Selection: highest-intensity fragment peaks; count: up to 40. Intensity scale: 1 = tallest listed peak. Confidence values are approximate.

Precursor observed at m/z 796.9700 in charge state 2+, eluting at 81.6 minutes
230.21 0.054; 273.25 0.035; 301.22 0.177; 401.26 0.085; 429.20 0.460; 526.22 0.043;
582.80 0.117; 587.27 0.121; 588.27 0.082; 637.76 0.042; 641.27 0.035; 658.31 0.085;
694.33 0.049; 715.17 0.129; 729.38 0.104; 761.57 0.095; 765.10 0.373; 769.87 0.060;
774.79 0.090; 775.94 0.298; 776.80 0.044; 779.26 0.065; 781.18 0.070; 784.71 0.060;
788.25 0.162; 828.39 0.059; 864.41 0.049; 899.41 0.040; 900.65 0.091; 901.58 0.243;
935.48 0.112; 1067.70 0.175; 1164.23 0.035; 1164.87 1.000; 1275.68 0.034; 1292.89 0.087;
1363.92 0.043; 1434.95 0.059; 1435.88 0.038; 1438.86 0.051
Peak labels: 273.25 a(1) | 301.22 b(1) | 401.26 a(2) | 429.20 b(2) | 526.22 b(3) | 582.80 y(12)++ | 637.76 y(13)-H2O++ | 641.27 y(6)-NH3 | 658.31 y(6) | 694.33 b(5) | 729.38 y(7) | 765.10 b(6) | 788.25 precursor-H2O++ | 828.39 y(8) | 864.41 b(7) | 899.41 y(9) | 935.48 b(8) | 1067.70 y(11) | 1164.87 y(12) | 1275.68 y(13)-NH3 | 1292.89 y(13)
Peptide: (+229.16)-AQPPAAVAPTLATR (confidence 99%)
Formula: C68[13C]4H122N19[15N]O20 | Cleavages seen: 7 of 13 | Protein: Protein YIPF (PAPYR_2559, A0ABQ8UPL1) | Location: 175-188 | Protein's organism: Paratrimastix pyriformis

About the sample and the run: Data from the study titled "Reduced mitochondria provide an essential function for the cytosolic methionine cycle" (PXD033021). The specimen is from Paratrimastix pyriformis. Sample conditions: material: cells; tmt channels: differential centrifugation subcellular fractions (LOPIT). enzyme=trypsin. Spectra were acquired by CID fragmentation; the instrument was Orbitrap Fusion. Fragment masses are of low resolution, good to about 0.5 m/z.